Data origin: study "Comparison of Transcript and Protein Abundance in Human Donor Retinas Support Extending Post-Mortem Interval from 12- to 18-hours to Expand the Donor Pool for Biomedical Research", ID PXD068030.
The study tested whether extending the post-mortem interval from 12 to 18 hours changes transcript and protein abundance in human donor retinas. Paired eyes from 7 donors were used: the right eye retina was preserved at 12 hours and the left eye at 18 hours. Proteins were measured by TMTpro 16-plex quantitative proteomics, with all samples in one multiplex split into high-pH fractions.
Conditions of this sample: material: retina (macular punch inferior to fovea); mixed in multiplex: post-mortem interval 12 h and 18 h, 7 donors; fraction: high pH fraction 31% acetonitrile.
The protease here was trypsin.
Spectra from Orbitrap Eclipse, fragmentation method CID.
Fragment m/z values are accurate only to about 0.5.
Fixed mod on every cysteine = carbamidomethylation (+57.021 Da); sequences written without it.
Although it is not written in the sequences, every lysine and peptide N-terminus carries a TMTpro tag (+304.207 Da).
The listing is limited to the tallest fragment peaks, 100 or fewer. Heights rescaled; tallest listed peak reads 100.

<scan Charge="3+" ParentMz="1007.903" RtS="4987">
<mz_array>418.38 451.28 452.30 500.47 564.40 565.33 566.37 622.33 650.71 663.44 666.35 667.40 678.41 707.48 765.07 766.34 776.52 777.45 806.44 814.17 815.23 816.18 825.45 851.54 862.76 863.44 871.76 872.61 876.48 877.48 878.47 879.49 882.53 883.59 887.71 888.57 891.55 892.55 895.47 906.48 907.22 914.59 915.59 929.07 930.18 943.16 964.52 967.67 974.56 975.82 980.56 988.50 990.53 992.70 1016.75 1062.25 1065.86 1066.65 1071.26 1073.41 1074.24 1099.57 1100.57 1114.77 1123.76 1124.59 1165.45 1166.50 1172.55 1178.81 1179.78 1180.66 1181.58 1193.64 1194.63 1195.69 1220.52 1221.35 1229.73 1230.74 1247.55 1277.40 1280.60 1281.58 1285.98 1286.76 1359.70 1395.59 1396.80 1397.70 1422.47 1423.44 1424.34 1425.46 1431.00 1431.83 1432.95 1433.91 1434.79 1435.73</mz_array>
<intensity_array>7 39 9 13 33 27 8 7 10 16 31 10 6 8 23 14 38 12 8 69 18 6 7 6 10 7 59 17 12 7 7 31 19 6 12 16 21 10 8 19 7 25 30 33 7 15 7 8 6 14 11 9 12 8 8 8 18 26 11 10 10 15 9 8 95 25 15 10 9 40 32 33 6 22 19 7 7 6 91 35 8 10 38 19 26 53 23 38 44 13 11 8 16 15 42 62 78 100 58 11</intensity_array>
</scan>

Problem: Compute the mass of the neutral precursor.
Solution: Result 3020.687 Da; calc: (m/z − 1.00728) × 3.

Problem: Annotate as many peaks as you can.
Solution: 451.28 (y1) | 452.30 (y1 isotope) | 564.40 (y2) | 663.44 (y3) | 666.35 (b3) | 667.40 (b3 isotope) | 776.52 (y4) | 777.45 (y4 isotope) | 814.17 (y9(2+)) | 871.76 (y10(2+)) | 876.48 (b5) | 877.48 (b5 isotope) | 891.55 (y5) | 892.55 (y5 isotope) | 914.59 (b11(2+)) | 929.07 (y11(2+)) | 943.16 (b12(2+)) | 990.53 (y6) | 1016.75 (b13(2+)) | 1114.77 (b15-H2O(2+)) | 1123.76 (b15(2+)) | 1178.81 (y16(2+)) | 1280.60 (b9) | 1281.58 (b9 isotope) | 1395.59 (b10)

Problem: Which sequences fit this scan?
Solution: PYTPISSDDDKGFVDLVIK [99%]

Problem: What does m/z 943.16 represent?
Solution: Ion: b12(2+). m/z: 943.16. Corresponds to the first 12 residues (PYTPISSDDDKG), charge 2+.

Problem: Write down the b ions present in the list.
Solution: b3, b5, b9, b10, b11, b12, b13 and b15.